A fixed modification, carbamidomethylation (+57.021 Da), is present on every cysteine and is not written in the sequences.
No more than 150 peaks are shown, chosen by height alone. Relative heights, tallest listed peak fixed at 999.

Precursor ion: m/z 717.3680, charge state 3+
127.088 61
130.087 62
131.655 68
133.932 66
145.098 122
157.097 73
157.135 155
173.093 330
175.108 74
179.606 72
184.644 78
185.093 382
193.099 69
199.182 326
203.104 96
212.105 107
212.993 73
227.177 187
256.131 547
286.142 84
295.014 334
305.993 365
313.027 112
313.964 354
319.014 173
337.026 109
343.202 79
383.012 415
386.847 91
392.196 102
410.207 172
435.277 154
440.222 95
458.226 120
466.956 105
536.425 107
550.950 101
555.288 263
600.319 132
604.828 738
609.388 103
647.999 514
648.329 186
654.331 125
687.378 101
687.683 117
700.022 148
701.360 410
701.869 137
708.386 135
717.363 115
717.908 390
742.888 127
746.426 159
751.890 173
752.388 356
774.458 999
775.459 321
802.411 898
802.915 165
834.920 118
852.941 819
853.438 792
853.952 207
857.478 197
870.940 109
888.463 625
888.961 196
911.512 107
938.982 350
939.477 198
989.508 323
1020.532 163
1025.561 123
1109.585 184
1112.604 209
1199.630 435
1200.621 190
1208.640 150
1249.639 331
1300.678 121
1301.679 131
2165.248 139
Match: ATTTATTTTTSSGGHPLEFLR, 99%
Modifications: none | Calculated mass: 2149.0651 Da | Error: +7.9 ppm | Intensity explained: 49%
Annotated peaks:
  774.458 y6
  802.411 y15²⁺
  852.941 y16²⁺
  853.438 y16²⁺+i
  888.463 y17²⁺
  256.131 b3-H2O
  1199.630 y11
  701.360 y13²⁺
  185.093 internal-TT-H2O
  938.982 y18²⁺
  173.093 b2
  989.508 y19²⁺
  775.459 y6+i
  1112.604 y10
  939.477 y18²⁺+i
  888.961 y17²⁺+i
  751.890 y14²⁺
  802.915 y15²⁺+i
  435.277 y3
  600.319 y11²⁺
  1301.679 y12+i
  742.888 y14-H2O²⁺
  1025.561 y9
  145.098 a2
  1300.678 y12
  911.512 y7
  203.104 internal-TT
  175.108 internal-TT-CO

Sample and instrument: The sample derives from Homo sapiens. Fragmented by HCD.